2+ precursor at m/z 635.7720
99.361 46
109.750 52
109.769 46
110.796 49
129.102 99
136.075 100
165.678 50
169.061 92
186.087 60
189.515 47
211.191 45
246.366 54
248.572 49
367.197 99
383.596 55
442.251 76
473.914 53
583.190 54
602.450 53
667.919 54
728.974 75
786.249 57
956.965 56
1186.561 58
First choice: GQYDYNYGYK
Confidence: 0.60
Neutral mass: 1269.529 Da
Annotation: [(367.20, "y3"), (186.09, "b2"), (129.10, "y1-H2O"), (169.06, "b2-NH3"), (136.08, "imm. Y")]

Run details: Species of origin: Sparus aurata. Recorded for this sample: material: liver; trial: overcrowding; time: 54 days. Protein cleavage by trypsin. Acquisition was done on Q Exactive.